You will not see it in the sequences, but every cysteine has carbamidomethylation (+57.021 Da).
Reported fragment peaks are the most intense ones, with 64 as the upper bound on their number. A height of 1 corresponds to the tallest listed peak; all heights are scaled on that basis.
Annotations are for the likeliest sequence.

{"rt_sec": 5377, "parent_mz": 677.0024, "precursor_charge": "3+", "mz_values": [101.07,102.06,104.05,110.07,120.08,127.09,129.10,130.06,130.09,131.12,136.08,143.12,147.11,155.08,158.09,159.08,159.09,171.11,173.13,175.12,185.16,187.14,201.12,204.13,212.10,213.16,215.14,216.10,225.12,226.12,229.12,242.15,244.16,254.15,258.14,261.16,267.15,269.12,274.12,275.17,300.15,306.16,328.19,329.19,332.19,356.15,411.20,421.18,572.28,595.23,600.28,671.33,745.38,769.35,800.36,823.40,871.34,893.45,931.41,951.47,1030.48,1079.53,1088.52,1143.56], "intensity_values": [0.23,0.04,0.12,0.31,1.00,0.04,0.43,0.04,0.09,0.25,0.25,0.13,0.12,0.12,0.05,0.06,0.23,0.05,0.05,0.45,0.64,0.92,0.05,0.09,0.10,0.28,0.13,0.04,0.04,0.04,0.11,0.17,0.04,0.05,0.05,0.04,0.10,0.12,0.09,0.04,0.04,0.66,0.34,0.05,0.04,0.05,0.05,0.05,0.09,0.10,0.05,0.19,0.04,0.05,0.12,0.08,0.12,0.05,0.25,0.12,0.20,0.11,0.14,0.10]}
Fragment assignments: 175.12 y1 +R; 306.16 y2 +M; 421.18 y3 +D; 671.33 y5 +HL; 800.36 y6 +E; 931.41 y7 +M; 1030.48 y8 +V; 1143.56 y9 +L; 572.28 y9^2; 213.16 b2 +VL; 328.19 b3 +D; 158.09 y1-NH3; 185.16 a2; 212.10 int(PGG); 226.12 int(APG); 269.12 int(PGGG); 300.15 int(LDA); 356.15 int(PGGGS); 102.06 Imm-E; 104.05 Imm-M; 110.07 Imm-H
Putative peptide: VLDAPGGGSMLVMEHLDMR with an M+1 precursor
Probability correct: 90%
Theoretical neutral mass: 2026.9638 Da; Explained intensity: 41%; Precursor neutral mass: 2027.985 Da (M+1 peak); Order taken from the database: V1-L2, A4-M10, H15-L16

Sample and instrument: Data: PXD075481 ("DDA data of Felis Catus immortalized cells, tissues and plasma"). Sample source (organism): Felis catus. Sample conditions: material: brain tissue; health: healthy. Digest: trypsin. Instrument used: Q Exactive HF. Fragmentation used: HCD.